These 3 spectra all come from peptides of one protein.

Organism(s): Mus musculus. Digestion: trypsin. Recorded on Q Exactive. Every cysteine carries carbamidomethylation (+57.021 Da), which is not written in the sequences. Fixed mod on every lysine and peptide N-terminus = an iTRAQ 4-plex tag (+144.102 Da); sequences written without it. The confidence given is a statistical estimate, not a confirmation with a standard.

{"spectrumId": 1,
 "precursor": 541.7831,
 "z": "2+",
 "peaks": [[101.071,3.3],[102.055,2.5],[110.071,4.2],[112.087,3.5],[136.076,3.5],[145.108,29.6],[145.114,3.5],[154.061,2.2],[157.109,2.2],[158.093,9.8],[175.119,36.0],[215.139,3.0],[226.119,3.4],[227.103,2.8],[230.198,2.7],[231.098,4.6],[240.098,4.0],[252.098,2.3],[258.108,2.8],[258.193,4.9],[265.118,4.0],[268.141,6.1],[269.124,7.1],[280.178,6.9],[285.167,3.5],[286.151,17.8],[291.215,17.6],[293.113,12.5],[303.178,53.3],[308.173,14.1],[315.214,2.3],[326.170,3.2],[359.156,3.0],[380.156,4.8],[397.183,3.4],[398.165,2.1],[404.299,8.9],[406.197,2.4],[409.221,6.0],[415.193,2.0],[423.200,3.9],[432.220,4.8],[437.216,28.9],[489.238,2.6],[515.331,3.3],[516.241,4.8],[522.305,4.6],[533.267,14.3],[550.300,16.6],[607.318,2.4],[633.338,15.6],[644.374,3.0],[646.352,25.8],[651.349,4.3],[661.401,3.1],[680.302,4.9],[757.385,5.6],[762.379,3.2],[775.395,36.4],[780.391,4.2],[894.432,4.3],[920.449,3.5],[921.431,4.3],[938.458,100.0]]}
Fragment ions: 175.119 -> y1; 303.178 -> y2; 432.220 -> y3; 533.267 -> y4; 646.352 -> y5; 775.395 -> y6; 308.173 -> b1; 437.216 -> b2; 550.300 -> b3; 651.349 -> b4; 780.391 -> b5; 157.109 -> y1-H2O; 158.093 -> y1-NH3; 285.167 -> y2-H2O; 286.151 -> y2-NH3; 415.193 -> y3-NH3; 516.241 -> y4-NH3; 757.385 -> y6-H2O; 633.338 -> b4-H2O; 762.379 -> b5-H2O; 280.178 -> a1; 409.221 -> a2; 522.305 -> a3; 215.139 -> int. IT; 231.098 -> int. TE; 240.098 -> int. EQ-H2O; 258.108 -> int. EQ; 359.156 -> int. TEQ; 101.071 -> Imm-Q; 102.055 -> Imm-E; 112.087 -> Imm-R-NH3; 136.076 -> Imm-Y; 145.108 -> intact tag
Proposed sequence: YEITEQR, probability 99%

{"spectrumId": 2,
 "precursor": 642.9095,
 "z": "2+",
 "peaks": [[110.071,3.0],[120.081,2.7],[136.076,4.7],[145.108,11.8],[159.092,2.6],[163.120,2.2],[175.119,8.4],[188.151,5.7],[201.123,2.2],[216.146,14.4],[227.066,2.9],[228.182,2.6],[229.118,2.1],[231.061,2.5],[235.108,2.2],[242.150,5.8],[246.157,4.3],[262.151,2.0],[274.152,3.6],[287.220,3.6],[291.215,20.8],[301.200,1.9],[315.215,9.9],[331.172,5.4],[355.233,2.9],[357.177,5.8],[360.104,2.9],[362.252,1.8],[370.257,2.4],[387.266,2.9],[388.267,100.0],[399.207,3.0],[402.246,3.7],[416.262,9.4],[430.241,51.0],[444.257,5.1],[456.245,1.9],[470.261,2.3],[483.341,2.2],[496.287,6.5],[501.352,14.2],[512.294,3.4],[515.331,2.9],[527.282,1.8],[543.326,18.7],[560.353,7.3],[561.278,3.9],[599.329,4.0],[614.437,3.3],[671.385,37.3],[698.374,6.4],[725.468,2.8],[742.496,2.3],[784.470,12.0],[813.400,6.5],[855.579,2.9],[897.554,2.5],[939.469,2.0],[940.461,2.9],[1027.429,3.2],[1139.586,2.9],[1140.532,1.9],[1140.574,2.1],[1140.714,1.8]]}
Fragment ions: 291.215 -> y1; 388.267 -> y2; 501.352 -> y3; 614.437 -> y4; 742.496 -> y5; 855.579 -> y6; 216.146 -> b1; 315.215 -> b2; 430.241 -> b3; 543.326 -> b4; 671.385 -> b5; 784.470 -> b6; 897.554 -> b7; 370.257 -> y2-H2O; 483.341 -> y3-H2O; 725.468 -> y5-NH3; 188.151 -> a1; 287.220 -> a2; 402.246 -> a3; 515.331 -> a4; 201.123 -> int. DL-CO; 229.118 -> int. DL; 242.150 -> int. LQ; 355.233 -> int. LQI; 357.177 -> int. DLQ; 456.245 -> int. VDLQ; 470.261 -> int. DLQI; 145.108 -> intact tag
Proposed sequence: AVDLQILPK, probability 99%

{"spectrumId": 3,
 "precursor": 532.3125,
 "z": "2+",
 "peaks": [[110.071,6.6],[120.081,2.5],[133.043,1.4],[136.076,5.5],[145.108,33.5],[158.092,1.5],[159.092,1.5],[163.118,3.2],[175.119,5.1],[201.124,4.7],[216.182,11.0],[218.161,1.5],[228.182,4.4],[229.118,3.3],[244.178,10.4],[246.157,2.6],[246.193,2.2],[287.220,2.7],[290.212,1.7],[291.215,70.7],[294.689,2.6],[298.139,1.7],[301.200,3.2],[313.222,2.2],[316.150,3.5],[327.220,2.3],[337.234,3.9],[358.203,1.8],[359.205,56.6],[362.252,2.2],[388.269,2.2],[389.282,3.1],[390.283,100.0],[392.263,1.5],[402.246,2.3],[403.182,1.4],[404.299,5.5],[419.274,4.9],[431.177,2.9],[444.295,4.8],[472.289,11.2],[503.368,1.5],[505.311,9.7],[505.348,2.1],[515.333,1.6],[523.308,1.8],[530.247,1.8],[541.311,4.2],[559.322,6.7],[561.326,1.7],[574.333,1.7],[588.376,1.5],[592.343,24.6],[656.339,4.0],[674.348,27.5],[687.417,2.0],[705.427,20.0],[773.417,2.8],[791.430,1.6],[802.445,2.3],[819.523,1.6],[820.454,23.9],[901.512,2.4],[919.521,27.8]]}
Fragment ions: 291.215 -> y1; 390.283 -> y2; 505.311 -> y3; 592.343 -> y4; 705.427 -> y5; 820.454 -> y6; 244.178 -> b1; 359.205 -> b2; 472.289 -> b3; 559.322 -> b4; 674.348 -> b5; 773.417 -> b6; 574.333 -> y4-H2O; 687.417 -> y5-H2O; 802.445 -> y6-H2O; 541.311 -> b4-H2O; 656.339 -> b5-H2O; 216.182 -> a1; 444.295 -> a3; 523.308 -> parent-H2O^2; 201.124 -> int. IS; 229.118 -> int. DI; 298.139 -> int. DIS-H2O; 316.150 -> int. DIS; 431.177 -> int. DISD; 145.108 -> intact tag
Proposed sequence: VDISDVK, probability 99%

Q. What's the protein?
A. Large ribosomal subunit protein eL6 (Rpl6, P47911).

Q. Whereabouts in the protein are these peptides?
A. VDISDVK (209-215), YEITEQR (248-254), AVDLQILPK (260-268).

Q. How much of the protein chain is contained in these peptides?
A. 8% of the sequence (23 out of 296 residues).